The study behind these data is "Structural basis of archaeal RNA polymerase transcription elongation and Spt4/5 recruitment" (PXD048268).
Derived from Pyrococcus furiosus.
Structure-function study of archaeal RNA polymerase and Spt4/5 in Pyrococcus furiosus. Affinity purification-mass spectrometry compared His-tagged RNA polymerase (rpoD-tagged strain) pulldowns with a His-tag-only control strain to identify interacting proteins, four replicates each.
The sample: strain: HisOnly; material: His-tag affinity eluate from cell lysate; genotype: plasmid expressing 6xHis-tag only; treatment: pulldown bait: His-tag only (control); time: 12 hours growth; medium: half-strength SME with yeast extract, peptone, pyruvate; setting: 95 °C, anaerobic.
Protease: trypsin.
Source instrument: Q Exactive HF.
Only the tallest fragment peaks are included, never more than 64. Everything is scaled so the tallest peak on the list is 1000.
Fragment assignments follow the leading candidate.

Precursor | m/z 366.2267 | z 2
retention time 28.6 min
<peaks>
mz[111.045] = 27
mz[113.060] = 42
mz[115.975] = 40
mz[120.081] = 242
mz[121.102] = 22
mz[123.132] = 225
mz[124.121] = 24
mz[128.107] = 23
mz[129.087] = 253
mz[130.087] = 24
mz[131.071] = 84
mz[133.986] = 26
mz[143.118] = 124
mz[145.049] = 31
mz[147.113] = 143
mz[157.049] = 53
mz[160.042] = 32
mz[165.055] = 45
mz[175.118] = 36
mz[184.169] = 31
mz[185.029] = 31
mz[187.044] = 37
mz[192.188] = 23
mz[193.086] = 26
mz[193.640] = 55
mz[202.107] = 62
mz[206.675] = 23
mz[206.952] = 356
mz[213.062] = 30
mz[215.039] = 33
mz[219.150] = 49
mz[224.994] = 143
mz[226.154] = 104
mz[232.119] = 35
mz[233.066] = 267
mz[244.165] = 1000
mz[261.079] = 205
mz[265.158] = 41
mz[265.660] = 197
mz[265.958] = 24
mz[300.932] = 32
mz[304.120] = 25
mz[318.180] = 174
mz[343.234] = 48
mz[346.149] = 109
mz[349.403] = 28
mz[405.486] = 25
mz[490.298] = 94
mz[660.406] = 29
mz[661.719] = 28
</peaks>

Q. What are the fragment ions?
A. 147.113 [y1], 244.165 [y2], 343.234 [y3], 490.298 [y4], 660.406 [y6], 130.087 [y1-NH3], 226.154 [y2-H2O], 318.180 [internal-GLF], 120.081 [imm F]

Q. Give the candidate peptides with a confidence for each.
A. {"AGLFVPK": 0.98}

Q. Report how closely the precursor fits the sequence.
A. The expected m/z is 366.2262, making the error +1.5 ppm.